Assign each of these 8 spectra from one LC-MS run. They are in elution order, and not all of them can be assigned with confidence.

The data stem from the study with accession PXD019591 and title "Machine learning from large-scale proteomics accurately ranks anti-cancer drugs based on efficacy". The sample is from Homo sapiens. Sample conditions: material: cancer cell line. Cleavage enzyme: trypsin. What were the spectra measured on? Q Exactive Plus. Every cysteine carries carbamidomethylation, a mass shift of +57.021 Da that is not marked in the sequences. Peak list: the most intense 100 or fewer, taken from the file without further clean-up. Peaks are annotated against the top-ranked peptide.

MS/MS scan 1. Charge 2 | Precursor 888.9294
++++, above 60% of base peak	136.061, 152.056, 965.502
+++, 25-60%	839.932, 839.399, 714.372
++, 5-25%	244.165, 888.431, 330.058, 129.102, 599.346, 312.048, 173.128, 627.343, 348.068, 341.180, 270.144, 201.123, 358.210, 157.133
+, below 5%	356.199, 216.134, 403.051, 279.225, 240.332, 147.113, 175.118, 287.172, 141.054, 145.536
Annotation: y1 +K = 147.113, y2 +P = 244.165, y3 +N = 358.210, y5 +LQ = 599.346, y6 +D = 714.372, y9 +PPG = 965.502, b2 +SI = 201.123, y1-H2O = 129.102, b3-H2O = 270.144, b4-H2O = 341.180, b7-H2O = 627.343, a2 = 173.128, p-H3PO4 2+ = 839.932, int. SK = 216.134, int. ASK = 287.172
Sequences that fit:
1) SISASKAS[Phospho]PPGDLQNPK 75%
2) SIS[Phospho]ASKASPPGDLQNPK 5%
These differ only in where the modification sits.

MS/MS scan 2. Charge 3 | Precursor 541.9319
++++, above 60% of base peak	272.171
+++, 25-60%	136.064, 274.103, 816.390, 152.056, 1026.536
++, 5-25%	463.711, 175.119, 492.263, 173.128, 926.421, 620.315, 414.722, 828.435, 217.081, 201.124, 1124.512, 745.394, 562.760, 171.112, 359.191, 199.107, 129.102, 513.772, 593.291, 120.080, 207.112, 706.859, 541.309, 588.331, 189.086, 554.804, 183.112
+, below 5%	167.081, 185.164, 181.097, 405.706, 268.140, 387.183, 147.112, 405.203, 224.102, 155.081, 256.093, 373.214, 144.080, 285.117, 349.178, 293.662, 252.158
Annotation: y1 +R = 175.119, y2 +P = 272.171, y7 = 926.421, y7 2+ = 463.711, y9 +PT = 1124.512, y9 2+ = 562.760, b2 +IS = 201.124, b4 +EG = 387.183, y7-H3PO4 = 828.435, y7-H3PO4 2+ = 414.722, y9-H3PO4 = 1026.536, y9-H3PO4 2+ = 513.772, y13-H3PO4 2+ = 706.859, b2-H2O = 183.112, a2 = 173.128, a4 = 359.191, int. GL = 171.112, int. PT-H2O = 181.097, int. SE-CO = 189.086, int. PT = 199.107, int. SE = 217.081, int. SEG-H2O = 256.093, int. SEG = 274.103
Sequences that fit:
1) ISEGLPTPTKM[Oxidation]T[Phospho]PR 50%
2) ISEGLPTPT[Phospho]KM[Oxidation]TPR 50%
These differ only in where the modification sits.
Organism: Homo sapiens

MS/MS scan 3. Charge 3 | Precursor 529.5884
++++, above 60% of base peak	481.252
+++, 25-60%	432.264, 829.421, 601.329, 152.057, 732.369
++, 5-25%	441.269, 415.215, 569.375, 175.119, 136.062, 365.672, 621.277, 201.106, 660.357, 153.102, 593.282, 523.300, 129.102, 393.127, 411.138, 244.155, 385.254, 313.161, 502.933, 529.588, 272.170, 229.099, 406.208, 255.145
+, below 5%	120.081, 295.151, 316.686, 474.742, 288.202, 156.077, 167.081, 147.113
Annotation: y1 +R = 175.119, y2 +P = 272.170, y3 +I = 385.254, y5 +SE = 601.329, y6 +M = 732.369, y7 +P = 829.421, y7 2+ = 415.215, b3 +SRS[Phospho] = 411.138, b5 +PL = 621.277, y2-NH3 = 255.145, y7-H2O 2+ = 406.208, y8-H2O 2+ = 474.742, b3-H3PO4 = 313.161, b3-H2O = 393.127, b5-H3PO4 = 523.300, b6-H3PO4 = 660.357, a5 = 593.282, p 3+ = 529.588, int. PM-CO = 201.106, int. PM = 229.099
Sequences that fit:
1) SRS[Phospho]PLHPMSEIPR 55%
2) S[Phospho]RSPLHPMSEIPR 45%
These differ only in where the modification sits.
Organism: Homo sapiens

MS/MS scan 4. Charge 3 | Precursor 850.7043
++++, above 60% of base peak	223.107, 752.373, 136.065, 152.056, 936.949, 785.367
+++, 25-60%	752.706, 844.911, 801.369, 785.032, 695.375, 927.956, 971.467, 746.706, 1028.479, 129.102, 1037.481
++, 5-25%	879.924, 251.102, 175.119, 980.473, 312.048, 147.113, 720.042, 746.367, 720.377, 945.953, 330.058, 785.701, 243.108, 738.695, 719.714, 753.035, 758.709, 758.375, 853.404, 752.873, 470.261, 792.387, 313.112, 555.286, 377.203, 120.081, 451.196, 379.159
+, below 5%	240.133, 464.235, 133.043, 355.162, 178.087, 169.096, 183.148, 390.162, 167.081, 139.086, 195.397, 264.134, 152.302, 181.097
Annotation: y1 +K = 147.113, y3 +TE = 377.203, y4 +S = 464.235, y7 +PEY = 853.404, y12 2+ = 695.375, b2 +SY = 251.102, b3 +Q = 379.159, y1-H2O = 129.102, y15-H3PO4 2+ = 844.911, y17-H3PO4 2+ = 936.949, y18-H3PO4 2+ = 980.473, y19-H3PO4 2+ = 1037.481, a2 = 223.107, int. PEY = 390.162
Sequences that fit:
1) SYQNSPSS[Phospho]DDGIRPLPEYSTEK 60%
2) SYQNS[Phospho]PSSDDGIRPLPEYSTEK 20%
3) SYQNSPS[Phospho]SDDGIRPLPEYSTEK 10%
These differ only in where the modification sits.
Organism: Homo sapiens

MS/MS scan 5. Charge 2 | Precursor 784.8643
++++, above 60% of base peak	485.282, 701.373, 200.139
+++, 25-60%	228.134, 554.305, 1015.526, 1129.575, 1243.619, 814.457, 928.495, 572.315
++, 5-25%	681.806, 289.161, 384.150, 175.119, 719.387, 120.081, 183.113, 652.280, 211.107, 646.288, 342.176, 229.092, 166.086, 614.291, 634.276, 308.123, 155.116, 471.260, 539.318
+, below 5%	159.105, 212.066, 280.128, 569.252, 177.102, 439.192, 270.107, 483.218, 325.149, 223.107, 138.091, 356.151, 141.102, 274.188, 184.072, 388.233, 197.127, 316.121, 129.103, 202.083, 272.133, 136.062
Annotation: y1 +R = 175.119, y2 +N = 289.161, y3 +V = 388.233, y4 +P = 485.282, y5 +S[Phospho] = 652.280, b2 +NL = 228.134, b3 +N = 342.176, y2-NH3 = 272.133, y5-H3PO4 = 554.305, y5-H2O = 634.276, y6-H3PO4 = 701.373, y7-H3PO4 = 814.457, y8-H3PO4 = 928.495, y9-H3PO4 = 1015.526, y10-H3PO4 = 1129.575, y11-H3PO4 = 1243.619, b2-NH3 = 211.107, b3-NH3 = 325.149, b4-NH3 = 439.192, a2 = 200.139, int. NS-H2O = 184.072, int. PV = 197.127, int. NS = 202.083, int. NN = 229.092, imm(F) = 120.081
Sequences that fit:
1) NLNNSNLFS[Phospho]PVNR 99%
Modifications: phosphorylation on S9
Elemental formula: C63H102N21O24P
Mass error: -0.2 ppm
Share of listed intensity explained: 74%
Organism: Homo sapiens

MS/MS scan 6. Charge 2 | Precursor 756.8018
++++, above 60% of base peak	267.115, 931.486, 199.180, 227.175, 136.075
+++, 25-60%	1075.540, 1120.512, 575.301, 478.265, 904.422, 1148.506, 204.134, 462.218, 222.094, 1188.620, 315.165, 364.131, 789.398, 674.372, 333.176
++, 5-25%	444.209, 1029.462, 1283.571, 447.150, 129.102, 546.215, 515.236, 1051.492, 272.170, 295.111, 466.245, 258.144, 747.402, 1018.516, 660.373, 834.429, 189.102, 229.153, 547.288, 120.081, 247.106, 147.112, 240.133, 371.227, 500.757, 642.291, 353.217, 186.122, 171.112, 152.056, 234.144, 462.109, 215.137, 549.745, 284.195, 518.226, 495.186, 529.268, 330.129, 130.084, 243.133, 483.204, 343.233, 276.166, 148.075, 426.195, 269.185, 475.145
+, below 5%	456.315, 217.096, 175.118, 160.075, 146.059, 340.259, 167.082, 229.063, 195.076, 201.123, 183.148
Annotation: y1 +K = 147.112, y2 +G = 204.134, y3 +E = 333.176, y4 +E = 462.218, y5 +L = 575.301, y6 +V = 674.372, y7 +D = 789.398, y8 +D = 904.422, y9 +F = 1051.492, b2 +MY = 295.111, b3 +S[Phospho] = 462.109, y1-H2O = 129.102, y1-NH3 = 130.084, y2-H2O = 186.122, y3-H2O = 315.165, y4-H2O = 444.209, y10-H3PO4 = 1120.512, y11-H3PO4 = 1283.571, y11-H3PO4 2+ = 642.291, b3-H3PO4 = 364.131, a2 = 267.115, int. LE-CO = 215.137, int. LE = 243.133, int. DDV = 330.129, imm(F) = 120.081, imm(Y) = 136.075
Sequences that fit:
1) MYS[Phospho]FDDVLEEGK 99%
Modifications: phosphorylation on S3
Elemental formula: C63H94N13O26PS
Mass error: -0.1 ppm
Share of listed intensity explained: 44%
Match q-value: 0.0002
Organism: Homo sapiens

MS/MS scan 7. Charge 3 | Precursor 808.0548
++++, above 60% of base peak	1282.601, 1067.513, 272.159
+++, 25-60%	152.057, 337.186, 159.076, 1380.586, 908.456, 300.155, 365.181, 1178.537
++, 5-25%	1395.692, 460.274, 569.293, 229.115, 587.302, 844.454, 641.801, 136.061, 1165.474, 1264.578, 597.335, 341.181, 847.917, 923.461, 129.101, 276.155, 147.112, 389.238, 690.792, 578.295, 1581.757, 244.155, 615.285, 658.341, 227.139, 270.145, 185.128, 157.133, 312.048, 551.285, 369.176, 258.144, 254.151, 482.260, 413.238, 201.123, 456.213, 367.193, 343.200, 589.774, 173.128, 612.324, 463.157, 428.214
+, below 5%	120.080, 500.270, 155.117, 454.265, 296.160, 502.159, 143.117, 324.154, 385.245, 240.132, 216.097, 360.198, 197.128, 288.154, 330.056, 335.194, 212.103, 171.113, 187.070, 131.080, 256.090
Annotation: y1 +K = 147.112, y2 +E = 276.155, y3 +L = 389.238, y4 +A = 460.274, y5 +H = 597.335, y10 = 1165.474, y12 +SQ = 1380.586, y12 2+ = 690.792, b2 +TG = 159.076, b3 +I = 272.159, b4 +A = 343.200, y1-H2O = 129.101, y2-H2O = 258.144, y8-H3PO4 = 923.461, y10-H3PO4 = 1067.513, y12-H3PO4 = 1282.601, y12-H3PO4 2+ = 641.801, y13-H3PO4 = 1395.692, y15-H3PO4 = 1581.757, y16-H3PO4 2+ = 847.917, b3-H2O = 254.151, a2 = 131.080, int. GI-CO = 143.117, int. IA-CO = 157.133, int. GI = 171.113, int. SI-CO = 173.128, int. IA = 185.128, int. DA = 187.070, int. SI = 201.123, int. SQ = 216.097, int. LD = 229.115, int. SSI-H2O = 270.145, int. SSI = 288.154, int. LDA = 300.155, int. ILDA = 413.238
Sequences that fit:
1) TGIASSILDAISQGSES[Phospho]QHALEK 70%
2) TGIASSILDAISQGS[Phospho]ESQHALEK 30%
These differ only in where the modification sits.
Organism: Homo sapiens

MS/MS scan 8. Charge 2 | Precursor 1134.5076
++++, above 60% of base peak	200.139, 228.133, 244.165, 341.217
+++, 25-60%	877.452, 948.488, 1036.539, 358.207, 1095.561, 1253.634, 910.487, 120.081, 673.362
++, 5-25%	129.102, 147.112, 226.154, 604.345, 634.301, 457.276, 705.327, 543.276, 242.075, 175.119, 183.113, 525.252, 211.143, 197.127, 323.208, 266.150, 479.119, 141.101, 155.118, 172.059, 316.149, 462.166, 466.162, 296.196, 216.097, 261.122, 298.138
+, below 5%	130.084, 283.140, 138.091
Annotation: y1 +K = 147.112, y2 +P = 244.165, y3 +N = 358.207, y4 +V = 457.276, y5 +F = 604.345, b2 +NL = 228.133, b3 +I = 341.217, b5 +DS = 543.276, y1-H2O = 129.102, y1-NH3 = 130.084, y2-H2O = 226.154, y6-H3PO4 = 673.362, y8-H3PO4 = 877.452, y9-H3PO4 = 948.488, y10-H3PO4 = 1095.561, y12-H3PO4 = 1253.634, b3-H2O = 323.208, a2 = 200.139, int. QS = 216.097, int. IDS-H2O = 298.138, int. IDS = 316.149, int. SMDQ = 462.166, imm(F) = 120.081
Sequences that fit:
1) NLIDSMDQSAFAGFS[Phospho]FVNPK 99%
Modifications: phosphorylation on S15
Elemental formula: C98H147N24O34PS
Mass error: +1.6 ppm
Share of listed intensity explained: 79%
Organism: Homo sapiens